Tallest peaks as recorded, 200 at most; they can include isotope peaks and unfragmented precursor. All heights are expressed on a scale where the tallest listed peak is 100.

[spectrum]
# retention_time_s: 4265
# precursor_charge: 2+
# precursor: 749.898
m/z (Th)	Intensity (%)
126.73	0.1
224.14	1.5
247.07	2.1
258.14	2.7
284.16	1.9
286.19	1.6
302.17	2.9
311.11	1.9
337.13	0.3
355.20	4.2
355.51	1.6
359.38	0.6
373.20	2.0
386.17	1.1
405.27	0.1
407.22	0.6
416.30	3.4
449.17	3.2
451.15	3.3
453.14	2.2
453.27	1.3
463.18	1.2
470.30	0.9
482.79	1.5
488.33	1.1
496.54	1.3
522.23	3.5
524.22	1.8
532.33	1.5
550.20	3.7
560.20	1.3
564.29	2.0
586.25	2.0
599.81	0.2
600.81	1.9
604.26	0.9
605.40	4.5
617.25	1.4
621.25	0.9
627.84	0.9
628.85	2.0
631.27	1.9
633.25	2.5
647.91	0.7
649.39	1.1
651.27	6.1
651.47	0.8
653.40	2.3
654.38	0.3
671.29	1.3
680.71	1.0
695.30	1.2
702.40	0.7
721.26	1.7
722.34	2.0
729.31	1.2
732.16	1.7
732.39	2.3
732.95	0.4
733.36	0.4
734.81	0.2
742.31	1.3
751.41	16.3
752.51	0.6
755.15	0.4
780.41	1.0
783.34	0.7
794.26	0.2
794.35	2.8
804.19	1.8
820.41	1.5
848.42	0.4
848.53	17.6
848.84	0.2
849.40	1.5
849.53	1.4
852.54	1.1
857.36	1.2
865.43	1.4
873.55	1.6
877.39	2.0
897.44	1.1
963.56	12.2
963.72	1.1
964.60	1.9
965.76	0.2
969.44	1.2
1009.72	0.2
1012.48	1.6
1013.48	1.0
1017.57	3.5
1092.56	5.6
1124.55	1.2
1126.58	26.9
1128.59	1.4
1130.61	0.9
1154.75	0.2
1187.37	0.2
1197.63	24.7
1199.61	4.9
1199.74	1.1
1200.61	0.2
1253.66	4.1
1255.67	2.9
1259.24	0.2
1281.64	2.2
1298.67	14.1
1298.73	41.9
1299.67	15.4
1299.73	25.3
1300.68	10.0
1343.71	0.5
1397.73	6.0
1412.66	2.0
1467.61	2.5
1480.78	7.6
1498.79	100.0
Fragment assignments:
ion	m/z
y(3)	416.30
y(7)	848.53
y(8)	963.56
y(9)	1126.58
y(10)	1197.63
y(11)	1298.67
y(12)	1397.73
b(3)	302.17
b(4)	373.20
b(6)	651.27
b(8)	849.40
b(9)	1012.48
y(2)-NH3	286.19
y(4)-NH3	470.30
y(11)-NH3	1281.64
b(3)-H2O	284.16
b(4)-H2O	355.20
b(6)-H2O	633.25
p	1498.79
AM[Dioxidation]DV internal	449.17
TAM[Dioxidation]D internal	451.15
y(7) 13C	849.53
b(9) 13C	1013.48
y(11) 13C	1299.67
y(11) 13C2	1300.68
Proposed sequence: TVTAM[Dioxidation]DVVYALKR (good)
PTMs: dioxidation on M5
Chemical formula: C65H111N17O21S
Monoisotopic mass: 1497.7861 Da
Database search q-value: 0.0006
Source protein: Histone H4 (H4C1, P62805)
Protein's organism: Homo sapiens
Neutral mass: 1497.781 Da

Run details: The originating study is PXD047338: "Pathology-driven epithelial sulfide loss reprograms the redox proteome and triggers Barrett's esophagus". The sample was obtained from Homo sapiens. Conditions of this sample: material: esophageal biopsy. Cleavage enzyme: trypsin. Instrument | timsTOF Pro 2.